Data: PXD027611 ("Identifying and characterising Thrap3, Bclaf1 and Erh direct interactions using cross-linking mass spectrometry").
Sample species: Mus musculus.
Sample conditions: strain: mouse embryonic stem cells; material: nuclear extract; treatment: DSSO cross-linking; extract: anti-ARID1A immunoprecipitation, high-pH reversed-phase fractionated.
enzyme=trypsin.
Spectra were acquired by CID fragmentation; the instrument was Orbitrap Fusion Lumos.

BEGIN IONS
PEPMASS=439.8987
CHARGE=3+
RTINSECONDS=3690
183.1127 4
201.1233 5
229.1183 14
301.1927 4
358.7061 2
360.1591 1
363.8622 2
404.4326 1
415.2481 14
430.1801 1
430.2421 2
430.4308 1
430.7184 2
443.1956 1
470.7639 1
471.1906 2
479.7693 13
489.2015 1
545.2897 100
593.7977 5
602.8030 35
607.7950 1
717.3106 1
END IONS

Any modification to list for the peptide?
No, none.

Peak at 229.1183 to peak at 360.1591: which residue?
Delta = 131.0408; match: methionine (M) (residue mass 131.0405).

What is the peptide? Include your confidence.
LDMEIDGQKLR [99%]

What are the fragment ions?
301.1927 = y5++, 358.7061 = y6++, 415.2481 = y7++, 479.7693 = y8++, 545.2897 = y9++, 363.8622 = y9+++, 602.8030 = y10++, 229.1183 = b2, 360.1591 = b3, 489.2015 = b4, 717.3106 = b6, 470.7639 = y8-H2O++, 593.7977 = y10-H2O++, 471.1906 = b4-H2O, 201.1233 = a2